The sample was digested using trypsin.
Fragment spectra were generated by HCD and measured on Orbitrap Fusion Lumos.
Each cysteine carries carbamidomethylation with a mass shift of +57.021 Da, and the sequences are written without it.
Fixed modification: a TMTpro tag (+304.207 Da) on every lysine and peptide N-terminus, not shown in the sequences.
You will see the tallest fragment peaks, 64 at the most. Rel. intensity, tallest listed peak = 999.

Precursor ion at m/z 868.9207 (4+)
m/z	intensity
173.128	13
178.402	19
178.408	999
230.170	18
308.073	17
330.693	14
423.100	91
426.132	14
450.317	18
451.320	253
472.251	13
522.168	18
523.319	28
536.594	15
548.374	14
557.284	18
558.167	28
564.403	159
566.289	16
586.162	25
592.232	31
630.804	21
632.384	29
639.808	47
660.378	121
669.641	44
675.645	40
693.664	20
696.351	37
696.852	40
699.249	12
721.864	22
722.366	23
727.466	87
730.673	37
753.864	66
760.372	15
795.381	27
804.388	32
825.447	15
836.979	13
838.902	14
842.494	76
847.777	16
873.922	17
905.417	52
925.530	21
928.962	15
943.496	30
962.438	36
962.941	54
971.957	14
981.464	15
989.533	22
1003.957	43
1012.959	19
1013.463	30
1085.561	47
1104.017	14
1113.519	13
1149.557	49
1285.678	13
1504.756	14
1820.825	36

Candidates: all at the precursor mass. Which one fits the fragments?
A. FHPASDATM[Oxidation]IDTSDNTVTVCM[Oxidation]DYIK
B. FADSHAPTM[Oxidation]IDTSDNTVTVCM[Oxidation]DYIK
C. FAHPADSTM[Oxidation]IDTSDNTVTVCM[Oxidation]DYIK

FAHPADSTM[Oxidation]IDTSDNTVTVCM[Oxidation]DYIK (C).

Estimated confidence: 99%
Assignments: y1 at 451.320, y2 at 564.403, b3 at 660.378, int CM[Oxidation]D at 423.100, y3 at 727.466, y4 at 842.494, b11^2 at 753.864, b15^2 13C at 962.941, b14^2 at 905.417, y6 at 1149.557, y6-CH4SO at 1085.561, b9^2 at 639.808, b16-H2O^2 at 1003.957, b10^2 13C at 696.852, b10^2 at 696.351, b15^2 at 962.438, b12^2 at 804.388, b6 at 943.496, b16^2 13C at 1013.463, a3 at 632.384, b2 at 523.319, b12-H2O^2 at 795.381, int CM[Oxidation]DY at 586.162, y5 at 989.533, b9-H2O^2 at 630.804, y5-CH4SO at 925.530, b16^2 at 1012.959, b8-H2O^2 at 557.284, int VCM[Oxidation]D at 522.168, int CM[Oxidation] at 308.073, b8^2 at 566.289, b3^2 at 330.693, int M[Oxidation]DY at 426.132, b13-H2O^2 at 838.902, b18-H2O^2 at 1104.017, y8-CH4SO at 1285.678, b6^2 at 472.251